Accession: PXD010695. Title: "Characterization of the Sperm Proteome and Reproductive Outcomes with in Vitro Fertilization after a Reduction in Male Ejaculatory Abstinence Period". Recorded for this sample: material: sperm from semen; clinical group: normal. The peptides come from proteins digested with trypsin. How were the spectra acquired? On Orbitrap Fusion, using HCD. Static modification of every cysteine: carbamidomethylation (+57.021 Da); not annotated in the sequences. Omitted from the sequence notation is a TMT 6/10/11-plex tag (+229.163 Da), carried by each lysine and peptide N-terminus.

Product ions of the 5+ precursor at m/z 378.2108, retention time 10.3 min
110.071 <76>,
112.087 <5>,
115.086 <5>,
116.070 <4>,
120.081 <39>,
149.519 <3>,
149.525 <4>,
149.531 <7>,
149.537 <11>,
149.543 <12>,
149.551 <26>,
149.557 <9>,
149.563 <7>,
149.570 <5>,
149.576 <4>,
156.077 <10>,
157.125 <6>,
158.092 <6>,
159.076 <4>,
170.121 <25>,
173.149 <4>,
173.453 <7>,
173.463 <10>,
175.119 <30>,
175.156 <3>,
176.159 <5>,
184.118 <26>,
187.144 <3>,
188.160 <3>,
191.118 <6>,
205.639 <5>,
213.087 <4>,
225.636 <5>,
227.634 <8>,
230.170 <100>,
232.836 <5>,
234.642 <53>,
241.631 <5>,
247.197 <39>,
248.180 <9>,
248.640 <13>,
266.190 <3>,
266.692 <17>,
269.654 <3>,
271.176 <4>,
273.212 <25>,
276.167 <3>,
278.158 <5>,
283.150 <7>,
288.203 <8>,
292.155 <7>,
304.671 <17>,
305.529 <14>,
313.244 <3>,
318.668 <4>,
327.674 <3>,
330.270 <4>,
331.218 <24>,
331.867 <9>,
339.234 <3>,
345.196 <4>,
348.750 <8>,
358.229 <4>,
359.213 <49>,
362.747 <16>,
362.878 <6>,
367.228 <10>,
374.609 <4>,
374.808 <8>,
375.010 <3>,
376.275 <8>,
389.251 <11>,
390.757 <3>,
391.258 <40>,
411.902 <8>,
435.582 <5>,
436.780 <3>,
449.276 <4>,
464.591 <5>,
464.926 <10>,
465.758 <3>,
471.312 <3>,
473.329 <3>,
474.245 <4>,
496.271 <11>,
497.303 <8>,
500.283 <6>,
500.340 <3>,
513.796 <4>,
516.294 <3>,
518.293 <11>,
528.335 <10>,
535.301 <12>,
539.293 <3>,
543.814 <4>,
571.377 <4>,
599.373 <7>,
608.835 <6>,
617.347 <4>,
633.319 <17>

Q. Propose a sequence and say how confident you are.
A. EHSAFGDRPEKR
Conf.: 99%

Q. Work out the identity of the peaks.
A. 175.119 [y1 +R], 266.692 [y2++ +K], 305.529 [y5+++ +RPE], 543.814 [y7++ +GD], 362.878 [y7+++], 617.347 [y8++ +F], 411.902 [y8+++], 435.582 [y9+++ +A], 464.591 [y10+++ +S], 359.213 [b1 +E], 496.271 [b2 +H], 248.640 [b2++], 292.155 [b3++ +S], 327.674 [b4++ +A], 158.092 [y1-NH3], 449.276 [y5-NH3++], 535.301 [y7-NH3++], 608.835 [y8-NH3++], 283.150 [b3-H2O++], 318.668 [b4-H2O++], 374.609 [p-H2O^5], 374.808 [p-NH3^5], 110.071 [Imm-H], 112.087 [Imm-R-NH3], 120.081 [Imm-F], 230.170 [cleaved tag], 375.010 [p-NH3^5 iso1]

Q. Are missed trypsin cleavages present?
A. No cut occurred after K11, so the count is 1.

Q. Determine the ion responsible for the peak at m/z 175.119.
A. Identity of m/z 175.119: y1 - the last residue (R), charge 1+.

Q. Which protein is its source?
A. Protein transport protein Sec16A (SEC16A, O15027), residues 1303 to 1314.